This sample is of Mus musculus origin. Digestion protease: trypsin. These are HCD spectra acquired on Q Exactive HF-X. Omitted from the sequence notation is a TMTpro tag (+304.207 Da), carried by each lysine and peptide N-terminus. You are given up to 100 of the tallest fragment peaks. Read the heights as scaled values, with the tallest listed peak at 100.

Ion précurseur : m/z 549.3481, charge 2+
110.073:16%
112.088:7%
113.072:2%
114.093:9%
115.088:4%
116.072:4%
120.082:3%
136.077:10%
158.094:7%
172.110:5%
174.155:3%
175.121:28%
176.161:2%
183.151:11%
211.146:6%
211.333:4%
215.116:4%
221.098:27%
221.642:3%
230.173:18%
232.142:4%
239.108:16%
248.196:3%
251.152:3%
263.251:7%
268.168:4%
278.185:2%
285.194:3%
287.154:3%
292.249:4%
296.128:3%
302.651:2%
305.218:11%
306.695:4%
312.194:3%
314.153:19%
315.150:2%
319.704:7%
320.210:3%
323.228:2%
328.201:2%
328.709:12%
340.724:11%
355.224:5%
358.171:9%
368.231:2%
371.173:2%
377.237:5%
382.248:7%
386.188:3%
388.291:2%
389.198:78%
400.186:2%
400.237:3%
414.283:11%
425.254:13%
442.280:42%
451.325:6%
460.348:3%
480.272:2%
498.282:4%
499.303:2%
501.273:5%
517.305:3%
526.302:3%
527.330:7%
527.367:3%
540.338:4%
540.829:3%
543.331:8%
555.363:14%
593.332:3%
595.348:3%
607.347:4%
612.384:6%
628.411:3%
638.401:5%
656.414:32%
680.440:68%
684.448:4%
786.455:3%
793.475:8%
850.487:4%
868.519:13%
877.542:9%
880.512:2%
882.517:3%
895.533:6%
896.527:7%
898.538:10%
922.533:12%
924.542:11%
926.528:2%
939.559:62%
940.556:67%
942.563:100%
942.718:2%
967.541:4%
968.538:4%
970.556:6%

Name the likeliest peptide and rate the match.
HLTPLGR
Conf.: 95%
Other contenders: none

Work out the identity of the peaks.
mz,ion
110.073,H immonium
112.088,R-NH3 immonium
158.094,y1-NH3
175.121,y1
215.116,y2-NH3
221.642,y4^2
232.142,y2
268.168,internal PLG
305.218,cleaved tag
312.194,internal LTP
319.704,y6-H2O^2
328.201,y3-NH3
328.709,y6^2
368.231,b4-H2O^2
377.237,b4^2
414.283,a1
425.254,y4-NH3
442.280,b1
526.302,y5-NH3
527.367,a2
540.338,parent-H2O^2
540.829,parent-NH3^2
543.331,y5
555.363,b2
628.411,a3
638.401,b3-H2O
656.414,b3

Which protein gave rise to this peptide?
Limbic system-associated membrane protein (Lsamp, Q8BLK3), residues 167 to 173.